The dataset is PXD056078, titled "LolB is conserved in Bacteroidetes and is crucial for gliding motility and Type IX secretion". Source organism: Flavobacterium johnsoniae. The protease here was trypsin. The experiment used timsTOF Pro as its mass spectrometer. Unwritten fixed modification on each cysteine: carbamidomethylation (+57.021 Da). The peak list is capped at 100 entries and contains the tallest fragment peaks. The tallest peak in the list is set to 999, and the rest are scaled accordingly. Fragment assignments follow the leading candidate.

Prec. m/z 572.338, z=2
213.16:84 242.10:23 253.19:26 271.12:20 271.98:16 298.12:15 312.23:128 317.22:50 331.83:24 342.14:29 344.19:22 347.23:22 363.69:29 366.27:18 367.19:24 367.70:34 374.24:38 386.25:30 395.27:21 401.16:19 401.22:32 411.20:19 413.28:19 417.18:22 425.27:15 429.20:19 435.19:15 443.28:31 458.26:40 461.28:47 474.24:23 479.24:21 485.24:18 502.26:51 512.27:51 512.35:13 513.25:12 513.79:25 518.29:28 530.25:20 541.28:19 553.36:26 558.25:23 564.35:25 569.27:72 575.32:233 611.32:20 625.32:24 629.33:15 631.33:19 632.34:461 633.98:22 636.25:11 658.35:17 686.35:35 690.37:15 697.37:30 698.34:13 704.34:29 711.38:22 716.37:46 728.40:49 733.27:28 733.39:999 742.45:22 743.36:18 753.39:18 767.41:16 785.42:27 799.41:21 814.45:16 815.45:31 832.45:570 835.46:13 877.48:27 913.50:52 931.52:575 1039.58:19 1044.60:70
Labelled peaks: y(3) +LGK (317.22), y(4) +G (374.24), y(5) +S (461.28), y(6) +G (518.29), y(7) +G (575.32), y(8) +G (632.34), y(9) +T (733.39), y(9)++ (367.19), y(10) +V (832.45), y(11) +V (931.52), y(12) +I (1044.60), b(2) +VI (213.16), b(3) +V (312.23), b(5) +VT (512.35), y(10)-H2O (814.45), y(11)-H2O (913.50), IVVT internal (413.28)
Best hit: VIVVTGGGSGLGK
Probability: 99%
PTMs: none
Monoisotopic mass: 1142.6659 Da
Backbone bonds with an ion: 10 of 12
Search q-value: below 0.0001
Precursor neutral mass: 1142.661 Da
Stretches of unproven order: L11-K13